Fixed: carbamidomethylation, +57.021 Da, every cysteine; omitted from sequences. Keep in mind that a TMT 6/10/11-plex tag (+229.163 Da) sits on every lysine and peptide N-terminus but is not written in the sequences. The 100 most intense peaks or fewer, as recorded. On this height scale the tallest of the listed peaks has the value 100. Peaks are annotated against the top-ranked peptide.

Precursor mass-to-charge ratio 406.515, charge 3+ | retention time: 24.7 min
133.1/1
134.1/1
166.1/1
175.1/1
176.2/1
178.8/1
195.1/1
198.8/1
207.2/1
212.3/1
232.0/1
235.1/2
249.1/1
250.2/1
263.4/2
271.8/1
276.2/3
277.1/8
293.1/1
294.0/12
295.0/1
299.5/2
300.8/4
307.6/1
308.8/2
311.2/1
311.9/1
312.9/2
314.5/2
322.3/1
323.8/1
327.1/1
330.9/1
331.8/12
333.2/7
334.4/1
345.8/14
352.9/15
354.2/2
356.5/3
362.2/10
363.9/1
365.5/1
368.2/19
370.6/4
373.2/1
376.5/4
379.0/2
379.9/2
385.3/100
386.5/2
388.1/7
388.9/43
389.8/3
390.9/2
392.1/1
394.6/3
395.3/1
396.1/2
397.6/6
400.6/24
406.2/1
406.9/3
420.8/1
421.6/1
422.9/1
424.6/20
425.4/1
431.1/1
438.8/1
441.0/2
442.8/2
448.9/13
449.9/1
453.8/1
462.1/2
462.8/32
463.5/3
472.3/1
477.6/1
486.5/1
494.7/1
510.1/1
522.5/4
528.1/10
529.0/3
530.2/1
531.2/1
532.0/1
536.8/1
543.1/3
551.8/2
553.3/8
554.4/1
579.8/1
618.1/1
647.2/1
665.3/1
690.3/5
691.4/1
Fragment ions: 294.0 (y2) | 333.2 (y5^2) | 345.8 (b4^2) | 362.2 (b7^3) | 385.3 (b5-18^2) | 388.9 (y6-18^2) | 397.6 (y6^2) | 400.6 (precursor-18^3) | 462.8 (b6^2) | 528.1 (y4) | 529.0 (y4 isotope) | 553.3 (b3) | 554.4 (b3 isotope) | 690.3 (b4) | 691.4 (b4 isotope)
Peptide call: GHEHPHCD 99%
Intensity explained: 57%
Bond coverage: 5 of 7
Measured neutral mass: 1216.523 Da
Order not fixed by the main ion series: G1-H2, P5-H6

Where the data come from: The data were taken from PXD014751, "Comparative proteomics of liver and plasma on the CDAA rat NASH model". Taxon: Rattus norvegicus. Conditions of this sample: strain: Han Wistar (RjHan:WI); time: 12 weeks on diet; diet: CDAA and CSAA animals mixed in one TMT plex. enzyme=trypsin. These are CID spectra acquired on Orbitrap Fusion Lumos. Fragment tolerance: 0.5 m/z.